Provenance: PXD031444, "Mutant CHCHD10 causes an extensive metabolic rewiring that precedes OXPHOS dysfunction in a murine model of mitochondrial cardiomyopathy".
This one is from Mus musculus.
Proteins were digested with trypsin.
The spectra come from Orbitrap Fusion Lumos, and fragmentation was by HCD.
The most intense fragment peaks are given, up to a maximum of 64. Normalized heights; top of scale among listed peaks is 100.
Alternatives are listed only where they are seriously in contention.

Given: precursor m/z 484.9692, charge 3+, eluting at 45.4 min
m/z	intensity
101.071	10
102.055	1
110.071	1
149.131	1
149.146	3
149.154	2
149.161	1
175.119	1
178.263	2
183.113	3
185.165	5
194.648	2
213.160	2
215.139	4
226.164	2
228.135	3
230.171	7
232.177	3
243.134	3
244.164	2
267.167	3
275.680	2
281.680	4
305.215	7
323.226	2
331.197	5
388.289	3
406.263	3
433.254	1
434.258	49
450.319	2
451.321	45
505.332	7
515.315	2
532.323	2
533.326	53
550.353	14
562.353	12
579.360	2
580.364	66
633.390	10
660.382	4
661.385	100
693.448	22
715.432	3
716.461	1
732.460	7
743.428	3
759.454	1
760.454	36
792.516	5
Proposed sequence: [TMTpro]-EVQVIEK[TMTpro]
Confidence: 0.99
Molecular formula: C53[13C]14H115N11[15N]4O19
Monoisotopic mass: 1451.8845 Da
Mass error: +0.9 ppm
Bonds covered: 6 of 6
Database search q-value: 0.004
Protein's organism: Mus musculus
Residues the ladder does not order: none
Explained peaks:
y(1): 451.32
y(1)^2: 226.16
y(2): 580.36
y(3): 693.45
y(4): 792.52
b(1): 434.26
b(2): 533.33
b(3): 661.39
b(4): 760.45
y(2)-H2O: 562.35
y(2)-H2O^2: 281.68
b(2)-H2O: 515.32
b(4)-NH3: 743.43
a(1): 406.26
a(2): 505.33
a(3): 633.39
a(4): 732.46
int. VI-CO: 185.17
int. VI: 213.16
int. IE-CO: 215.14
int. VQ: 228.14
int. IE: 243.13
imm(Q): 101.07
imm(E): 102.06
tag ion: 305.22